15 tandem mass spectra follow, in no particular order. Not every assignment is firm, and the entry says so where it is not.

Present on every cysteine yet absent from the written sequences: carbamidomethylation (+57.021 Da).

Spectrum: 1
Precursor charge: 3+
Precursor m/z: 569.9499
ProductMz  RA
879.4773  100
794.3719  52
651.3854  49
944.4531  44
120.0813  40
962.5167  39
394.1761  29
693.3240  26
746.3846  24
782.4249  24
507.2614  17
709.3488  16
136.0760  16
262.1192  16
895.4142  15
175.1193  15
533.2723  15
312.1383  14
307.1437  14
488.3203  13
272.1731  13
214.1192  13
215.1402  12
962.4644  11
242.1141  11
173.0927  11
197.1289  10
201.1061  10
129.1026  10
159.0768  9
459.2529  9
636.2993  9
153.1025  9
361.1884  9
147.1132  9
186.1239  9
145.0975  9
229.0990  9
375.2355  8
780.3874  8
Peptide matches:
1) ATFNVVNPATGEISCK	very strong, 99%
Peak identities:
m/z 120.0813: imm F
m/z 129.1026: y1-H2O
m/z 145.0975: a2
m/z 147.1132: y1
m/z 173.0927: b2
m/z 307.1437: y2
m/z 361.1884: int(FNV)
m/z 394.1761: y3
m/z 507.2614: y4
m/z 533.2723: b5
m/z 636.2993: y5
m/z 693.3240: y6
m/z 746.3846: b7
m/z 794.3719: y7
m/z 944.4531: y9-H2O
m/z 962.4644: y9

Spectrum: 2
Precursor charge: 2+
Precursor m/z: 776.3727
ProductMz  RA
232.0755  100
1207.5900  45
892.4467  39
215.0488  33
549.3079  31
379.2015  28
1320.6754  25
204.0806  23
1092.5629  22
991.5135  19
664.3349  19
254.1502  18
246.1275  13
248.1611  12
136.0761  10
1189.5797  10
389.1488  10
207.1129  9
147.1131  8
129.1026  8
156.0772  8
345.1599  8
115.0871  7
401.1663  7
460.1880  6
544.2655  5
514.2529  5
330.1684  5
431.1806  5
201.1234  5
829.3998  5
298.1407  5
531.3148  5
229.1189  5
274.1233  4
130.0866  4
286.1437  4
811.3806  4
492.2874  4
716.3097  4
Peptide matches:
1) ACIDTVDIDGIMTK	very strong, 99%
Peak identities:
m/z 129.1026: y1-H2O
m/z 130.0866: y1-NH3
m/z 147.1131: y1
m/z 201.1234: int(TV)
m/z 204.0806: a2
m/z 229.1189: int(ID)
m/z 232.0755: b2
m/z 246.1275: int(CI-CO)
m/z 248.1611: y2
m/z 274.1233: int(CI)
m/z 330.1684: int(IDT)
m/z 345.1599: b3
m/z 379.2015: y3
m/z 389.1488: int(CID)
m/z 401.1663: int(DIDG)
m/z 431.1806: int(DTVD)
m/z 460.1880: b4
m/z 492.2874: y4
m/z 549.3079: y5
m/z 664.3349: y6
m/z 892.4467: y8
m/z 991.5135: y9
m/z 1092.5629: y10
m/z 1189.5797: y11-H2O
m/z 1207.5900: y11
m/z 1320.6754: y12

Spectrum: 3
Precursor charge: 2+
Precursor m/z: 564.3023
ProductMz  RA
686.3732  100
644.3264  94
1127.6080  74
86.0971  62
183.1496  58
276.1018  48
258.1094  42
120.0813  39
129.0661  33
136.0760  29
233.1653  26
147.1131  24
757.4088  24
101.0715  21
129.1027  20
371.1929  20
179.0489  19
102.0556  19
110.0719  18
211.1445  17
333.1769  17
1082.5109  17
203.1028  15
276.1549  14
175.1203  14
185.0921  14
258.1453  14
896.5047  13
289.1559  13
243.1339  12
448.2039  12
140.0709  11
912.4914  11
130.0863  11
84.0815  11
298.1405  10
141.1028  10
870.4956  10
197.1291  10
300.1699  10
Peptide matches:
1) GAELLPVDGEK	very strong, 99%
Peak identities:
m/z 84.0815: imm K-NH3
m/z 86.0971: imm L/I
m/z 101.0715: a2
m/z 102.0556: imm E
m/z 129.0661: b2
m/z 129.1027: y1-H2O
m/z 130.0863: y1-NH3
m/z 147.1131: y1
m/z 258.1094: b3
m/z 258.1453: y2-H2O
m/z 276.1549: y2
m/z 333.1769: y3
m/z 371.1929: b4
m/z 448.2039: y4
m/z 644.3264: y6
m/z 757.4088: y7
m/z 870.4956: y8

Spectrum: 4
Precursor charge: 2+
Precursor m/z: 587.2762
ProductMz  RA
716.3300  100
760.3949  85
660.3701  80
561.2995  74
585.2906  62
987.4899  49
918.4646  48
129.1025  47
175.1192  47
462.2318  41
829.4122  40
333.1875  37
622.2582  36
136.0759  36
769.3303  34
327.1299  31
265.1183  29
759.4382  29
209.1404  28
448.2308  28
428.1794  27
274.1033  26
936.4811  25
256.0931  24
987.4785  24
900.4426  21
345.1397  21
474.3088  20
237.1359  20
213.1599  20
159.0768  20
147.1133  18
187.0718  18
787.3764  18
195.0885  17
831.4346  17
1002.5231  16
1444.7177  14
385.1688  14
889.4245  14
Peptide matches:
1) ADSAIMHWSR	very strong, 99%
Peak identities:
m/z 159.0768: a2
m/z 175.1192: y1
m/z 187.0718: b2
m/z 256.0931: b3-H2O
m/z 274.1033: b3
m/z 327.1299: b4-H2O
m/z 345.1397: b4
m/z 448.2308: y3
m/z 585.2906: y4
m/z 716.3300: y5
m/z 829.4122: y6
m/z 900.4426: y7
m/z 987.4785: y8

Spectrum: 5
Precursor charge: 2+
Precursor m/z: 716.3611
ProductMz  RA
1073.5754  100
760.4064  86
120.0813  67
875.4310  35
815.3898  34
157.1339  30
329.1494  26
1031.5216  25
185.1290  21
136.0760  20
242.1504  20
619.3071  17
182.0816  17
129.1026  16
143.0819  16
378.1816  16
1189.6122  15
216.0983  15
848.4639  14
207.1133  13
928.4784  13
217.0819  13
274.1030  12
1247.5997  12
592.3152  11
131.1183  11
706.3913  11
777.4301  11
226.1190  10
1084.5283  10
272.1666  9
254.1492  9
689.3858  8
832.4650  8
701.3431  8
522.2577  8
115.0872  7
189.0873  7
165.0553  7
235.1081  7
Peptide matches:
1) ALSEGVDPATLCAK	strong, 90%
Peak identities:
m/z 129.1026: y1-H2O
m/z 157.1339: a2
m/z 185.1290: b2
m/z 254.1492: b3-H2O
m/z 274.1030: int(SEG)
m/z 378.1816: y3
m/z 592.3152: y5
m/z 760.4064: y7
m/z 875.4310: y8
m/z 1031.5216: y10
m/z 1247.5997: y12

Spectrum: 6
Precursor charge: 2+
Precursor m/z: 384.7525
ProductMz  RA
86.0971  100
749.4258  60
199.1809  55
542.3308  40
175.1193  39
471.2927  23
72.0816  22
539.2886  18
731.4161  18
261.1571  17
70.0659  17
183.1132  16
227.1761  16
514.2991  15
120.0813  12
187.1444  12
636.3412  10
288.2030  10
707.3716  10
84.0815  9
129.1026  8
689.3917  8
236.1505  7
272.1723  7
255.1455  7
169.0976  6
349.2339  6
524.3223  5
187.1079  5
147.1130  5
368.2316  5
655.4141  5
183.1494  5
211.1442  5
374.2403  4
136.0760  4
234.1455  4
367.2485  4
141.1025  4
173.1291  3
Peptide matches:
1) LIAPLGGK	very strong, 99%
Peak identities:
m/z 70.0659: imm P
m/z 84.0815: imm K-NH3
m/z 86.0971: imm L/I
m/z 129.1026: y1-H2O
m/z 141.1025: int(AP-CO)
m/z 147.1130: y1
m/z 169.0976: int(AP)
m/z 183.1494: int(PL-CO)
m/z 187.1079: y2-NH3
m/z 199.1809: a2
m/z 211.1442: int(PL)
m/z 227.1761: b2
m/z 236.1505: y5++
m/z 261.1571: y3
m/z 374.2403: y4
m/z 471.2927: y5
m/z 542.3308: y6
m/z 655.4141: y7

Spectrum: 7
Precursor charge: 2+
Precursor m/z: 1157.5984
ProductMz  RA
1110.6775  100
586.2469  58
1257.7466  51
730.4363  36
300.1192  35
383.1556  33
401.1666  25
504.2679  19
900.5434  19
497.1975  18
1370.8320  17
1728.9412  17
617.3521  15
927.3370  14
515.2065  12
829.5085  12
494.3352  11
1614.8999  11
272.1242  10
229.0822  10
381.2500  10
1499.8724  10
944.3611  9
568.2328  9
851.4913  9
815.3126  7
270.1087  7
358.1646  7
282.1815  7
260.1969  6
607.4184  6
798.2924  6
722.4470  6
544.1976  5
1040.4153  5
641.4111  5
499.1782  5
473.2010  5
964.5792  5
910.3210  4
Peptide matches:
1) (ac)-ADATNANDELFPIAVLIDELK	very strong, 99%
Peak identities:
m/z 229.0822: b2
m/z 260.1969: y2
m/z 272.1242: a3
m/z 282.1815: int(PIA)
m/z 300.1192: b3
m/z 381.2500: int(PIAV)
m/z 383.1556: b4-H2O
m/z 401.1666: b4
m/z 494.3352: int(PIAVL)
m/z 497.1975: b5-H2O
m/z 504.2679: y4
m/z 515.2065: b5
m/z 568.2328: b6-H2O
m/z 586.2469: b6
m/z 607.4184: int(PIAVLI)
m/z 617.3521: y5
m/z 730.4363: y6
m/z 798.2924: b8-NH3
m/z 815.3126: b8
m/z 829.5085: y7
m/z 900.5434: y8
m/z 927.3370: b9-NH3
m/z 944.3611: b9
m/z 1040.4153: b10-NH3
m/z 1110.6775: y10
m/z 1257.7466: y11
m/z 1370.8320: y12
m/z 1499.8724: y13
m/z 1614.8999: y14
m/z 1728.9412: y15

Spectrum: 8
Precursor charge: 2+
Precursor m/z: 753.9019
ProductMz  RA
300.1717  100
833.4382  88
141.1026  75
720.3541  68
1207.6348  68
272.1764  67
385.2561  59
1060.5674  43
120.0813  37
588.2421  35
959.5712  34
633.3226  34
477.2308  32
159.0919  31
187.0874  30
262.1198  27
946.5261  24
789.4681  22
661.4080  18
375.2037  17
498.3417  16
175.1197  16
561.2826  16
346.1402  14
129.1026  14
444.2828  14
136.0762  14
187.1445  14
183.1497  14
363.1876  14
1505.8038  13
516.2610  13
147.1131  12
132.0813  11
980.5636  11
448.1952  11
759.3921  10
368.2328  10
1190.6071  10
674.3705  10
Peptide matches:
1) LWFNILSGVNSEK	very strong, 99%
Peak identities:
m/z 120.0813: imm F
m/z 129.1026: y1-H2O
m/z 147.1131: y1
m/z 159.0919: imm W
m/z 262.1198: int(FN)
m/z 272.1764: a2
m/z 300.1717: b2
m/z 363.1876: y3
m/z 375.2037: int(FNI)
m/z 477.2308: y4
m/z 561.2826: b4
m/z 633.3226: y6
m/z 674.3705: b5
m/z 720.3541: y7
m/z 833.4382: y8
m/z 946.5261: y9
m/z 1060.5674: y10
m/z 1190.6071: y11-NH3
m/z 1207.6348: y11

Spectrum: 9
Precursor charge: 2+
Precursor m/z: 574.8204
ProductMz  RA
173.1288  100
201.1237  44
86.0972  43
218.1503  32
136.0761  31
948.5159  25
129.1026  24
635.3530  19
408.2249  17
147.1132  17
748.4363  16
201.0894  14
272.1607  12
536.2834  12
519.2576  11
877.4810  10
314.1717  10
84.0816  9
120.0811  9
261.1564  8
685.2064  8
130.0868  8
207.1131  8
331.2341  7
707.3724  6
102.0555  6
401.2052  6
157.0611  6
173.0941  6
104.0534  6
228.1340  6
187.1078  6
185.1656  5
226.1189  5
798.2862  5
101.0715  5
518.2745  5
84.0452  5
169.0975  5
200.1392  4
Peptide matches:
1) SLAELVQFNK	very strong, 99%
Peak identities:
m/z 84.0452: imm E-H2O
m/z 84.0816: imm K-NH3
m/z 86.0972: imm L/I
m/z 101.0715: imm Q
m/z 102.0555: imm E
m/z 120.0811: imm F
m/z 129.1026: y1-H2O
m/z 130.0868: y1-NH3
m/z 147.1132: y1
m/z 173.0941: int(AE-CO)
m/z 173.1288: a2
m/z 200.1392: int(VQ-CO)
m/z 201.0894: int(AE)
m/z 201.1237: b2
m/z 228.1340: int(VQ)
m/z 261.1564: y2
m/z 272.1607: b3
m/z 314.1717: int(LAE)
m/z 401.2052: b4
m/z 408.2249: y3
m/z 518.2745: y4-H2O
m/z 519.2576: y4-NH3
m/z 536.2834: y4
m/z 635.3530: y5
m/z 748.4363: y6
m/z 877.4810: y7
m/z 948.5159: y8

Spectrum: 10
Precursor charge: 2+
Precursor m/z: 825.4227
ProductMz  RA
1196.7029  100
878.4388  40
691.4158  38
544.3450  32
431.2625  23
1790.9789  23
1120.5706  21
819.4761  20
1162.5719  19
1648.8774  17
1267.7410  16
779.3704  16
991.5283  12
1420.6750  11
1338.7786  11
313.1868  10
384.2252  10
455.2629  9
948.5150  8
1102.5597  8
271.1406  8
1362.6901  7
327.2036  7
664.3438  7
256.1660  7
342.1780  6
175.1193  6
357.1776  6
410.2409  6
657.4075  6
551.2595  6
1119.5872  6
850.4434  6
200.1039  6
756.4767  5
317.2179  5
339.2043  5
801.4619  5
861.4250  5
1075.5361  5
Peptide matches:
1) SSLSICENNMIILR	weak, 60%
Peak identities:
m/z 175.1193: y1
m/z 357.1776: b4-H2O
m/z 1162.5719: y9
m/z 1362.6901: y11

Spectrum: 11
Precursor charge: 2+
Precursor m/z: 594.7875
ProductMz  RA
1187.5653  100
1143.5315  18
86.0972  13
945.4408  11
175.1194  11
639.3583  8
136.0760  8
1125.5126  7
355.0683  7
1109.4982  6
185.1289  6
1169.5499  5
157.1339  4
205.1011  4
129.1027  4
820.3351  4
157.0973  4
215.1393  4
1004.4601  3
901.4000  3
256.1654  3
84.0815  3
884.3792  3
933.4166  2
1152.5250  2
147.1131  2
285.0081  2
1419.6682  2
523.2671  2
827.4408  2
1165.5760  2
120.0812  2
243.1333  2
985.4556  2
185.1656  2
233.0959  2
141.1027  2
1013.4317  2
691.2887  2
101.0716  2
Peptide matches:
1) LAALEEEEER	very strong, 99%
Peak identities:
m/z 86.0972: imm L/I
m/z 157.1339: a2
m/z 175.1194: y1
m/z 185.1289: b2
m/z 256.1654: b3
m/z 691.2887: y5
m/z 820.3351: y6
m/z 933.4166: y7
m/z 1004.4601: y8

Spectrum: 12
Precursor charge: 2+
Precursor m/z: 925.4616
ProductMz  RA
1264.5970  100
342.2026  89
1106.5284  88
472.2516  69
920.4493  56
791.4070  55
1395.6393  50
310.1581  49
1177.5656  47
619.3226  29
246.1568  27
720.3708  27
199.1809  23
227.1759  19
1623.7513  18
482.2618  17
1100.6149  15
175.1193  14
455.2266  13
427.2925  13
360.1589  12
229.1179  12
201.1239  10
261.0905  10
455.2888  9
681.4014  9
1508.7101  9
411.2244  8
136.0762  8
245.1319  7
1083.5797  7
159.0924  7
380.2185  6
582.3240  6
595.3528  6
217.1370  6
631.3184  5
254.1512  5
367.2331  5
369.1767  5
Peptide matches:
1) LLDLMSAWEATFPEAR	very strong, 99%
Peak identities:
m/z 159.0924: imm W
m/z 175.1193: y1
m/z 199.1809: a2
m/z 201.1239: int(LD-CO)
m/z 217.1370: int(LM-CO)
m/z 227.1759: b2
m/z 229.1179: int(LD)
m/z 245.1319: int(LM)
m/z 246.1568: y2
m/z 342.2026: b3
m/z 360.1589: int(DLM)
m/z 427.2925: a4
m/z 455.2266: y4-NH3
m/z 455.2888: b4
m/z 472.2516: y4
m/z 619.3226: y5
m/z 720.3708: y6
m/z 791.4070: y7
m/z 920.4493: y8
m/z 1106.5284: y9
m/z 1177.5656: y10
m/z 1264.5970: y11
m/z 1395.6393: y12
m/z 1508.7101: y13
m/z 1623.7513: y14

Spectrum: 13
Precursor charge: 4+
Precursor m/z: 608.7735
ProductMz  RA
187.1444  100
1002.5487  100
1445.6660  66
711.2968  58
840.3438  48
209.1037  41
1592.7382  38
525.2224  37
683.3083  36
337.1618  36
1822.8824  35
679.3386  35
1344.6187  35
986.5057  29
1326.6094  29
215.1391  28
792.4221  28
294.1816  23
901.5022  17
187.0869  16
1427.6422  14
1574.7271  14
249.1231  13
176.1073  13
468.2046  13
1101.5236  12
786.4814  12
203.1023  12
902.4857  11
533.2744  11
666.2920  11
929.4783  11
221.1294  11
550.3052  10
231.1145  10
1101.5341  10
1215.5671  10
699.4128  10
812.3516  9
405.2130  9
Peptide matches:
1) AHQMGWEFTENDGHIEQQFK	very strong, 99%
Peak identities:
m/z 209.1037: b2
m/z 221.1294: int(FT-CO)
m/z 231.1145: int(FT-H2O)
m/z 249.1231: int(FT)
m/z 294.1816: y2
m/z 337.1618: b3
m/z 405.2130: y3-NH3
m/z 468.2046: b4
m/z 525.2224: b5
m/z 533.2744: y4-NH3
m/z 550.3052: y4
m/z 679.3386: y5
m/z 683.3083: a6
m/z 711.2968: b6
m/z 792.4221: y6
m/z 812.3516: a7
m/z 840.3438: b7
m/z 929.4783: y7
m/z 986.5057: y8
m/z 1101.5341: y9
m/z 1215.5671: y10
m/z 1326.6094: y11-H2O
m/z 1344.6187: y11
m/z 1427.6422: y12-H2O
m/z 1445.6660: y12
m/z 1574.7271: y13-H2O
m/z 1592.7382: y13

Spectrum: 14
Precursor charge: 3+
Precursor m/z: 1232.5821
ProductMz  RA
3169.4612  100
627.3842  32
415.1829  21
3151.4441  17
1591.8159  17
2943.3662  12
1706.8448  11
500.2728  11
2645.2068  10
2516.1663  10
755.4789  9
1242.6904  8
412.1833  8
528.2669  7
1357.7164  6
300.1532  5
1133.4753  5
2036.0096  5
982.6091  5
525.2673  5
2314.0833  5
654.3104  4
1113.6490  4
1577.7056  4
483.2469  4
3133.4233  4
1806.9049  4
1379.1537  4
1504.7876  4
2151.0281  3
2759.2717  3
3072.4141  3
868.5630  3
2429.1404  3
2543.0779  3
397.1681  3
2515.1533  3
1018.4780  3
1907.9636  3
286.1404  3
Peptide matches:
1) GLEDIPEGQIESNYDETVDSFDEMNLKPELLR	very strong, 99%
Peak identities:
m/z 300.1532: b3
m/z 397.1681: b4-H2O
m/z 412.1833: int(PEGQ)
m/z 415.1829: b4
m/z 500.2728: a5
m/z 525.2673: int(PEGQI)
m/z 528.2669: b5
m/z 627.3842: y5
m/z 654.3104: int(PEGQIE)
m/z 755.4789: y6
m/z 868.5630: y7
m/z 982.6091: y8
m/z 1113.6490: y9
m/z 1242.6904: y10
m/z 1357.7164: y11
m/z 1379.1537: y23++
m/z 1504.7876: y12
m/z 1591.8159: y13
m/z 1706.8448: y14
m/z 2036.0096: y17
m/z 2151.0281: y18
m/z 2314.0833: y19
m/z 2515.1533: y21
m/z 3151.4441: y27-NH3

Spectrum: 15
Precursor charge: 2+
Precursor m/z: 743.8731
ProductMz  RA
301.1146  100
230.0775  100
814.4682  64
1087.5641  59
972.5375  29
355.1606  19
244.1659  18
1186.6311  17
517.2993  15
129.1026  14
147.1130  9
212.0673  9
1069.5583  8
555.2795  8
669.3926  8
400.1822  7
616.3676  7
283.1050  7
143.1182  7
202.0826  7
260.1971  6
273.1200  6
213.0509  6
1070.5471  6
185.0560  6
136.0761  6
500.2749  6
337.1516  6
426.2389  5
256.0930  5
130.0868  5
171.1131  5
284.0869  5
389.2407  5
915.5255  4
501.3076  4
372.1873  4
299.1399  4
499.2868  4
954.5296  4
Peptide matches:
1) DNAVDGTPTVQELK	very strong, 99%
Peak identities:
m/z 129.1026: y1-H2O
m/z 130.0868: y1-NH3
m/z 143.1182: int(AV-CO)
m/z 147.1130: y1
m/z 171.1131: int(AV)
m/z 202.0826: a2
m/z 212.0673: b2-H2O
m/z 213.0509: b2-NH3
m/z 230.0775: b2
m/z 260.1971: y2
m/z 273.1200: a3
m/z 283.1050: b3-H2O
m/z 284.0869: b3-NH3
m/z 301.1146: b3
m/z 372.1873: a4
m/z 389.2407: y3
m/z 400.1822: b4
m/z 426.2389: int(PTVQ)
m/z 499.2868: y4-H2O
m/z 500.2749: y4-NH3
m/z 517.2993: y4
m/z 555.2795: int(PTVQE)
m/z 616.3676: y5
m/z 814.4682: y7
m/z 954.5296: y9-H2O
m/z 972.5375: y9
m/z 1069.5583: y10-H2O
m/z 1070.5471: y10-NH3
m/z 1087.5641: y10
m/z 1186.6311: y11

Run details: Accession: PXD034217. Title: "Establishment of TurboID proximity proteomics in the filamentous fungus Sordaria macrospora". Sample species: Sordaria macrospora. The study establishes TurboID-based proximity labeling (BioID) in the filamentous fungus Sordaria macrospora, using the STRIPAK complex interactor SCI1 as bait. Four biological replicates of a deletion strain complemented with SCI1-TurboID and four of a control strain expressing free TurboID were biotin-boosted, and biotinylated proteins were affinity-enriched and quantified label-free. Digest: trypsin. Measurements were performed with Q Exactive HF as the instrument. Fragments with a clear isotope pattern were recalculated as singly charged ions.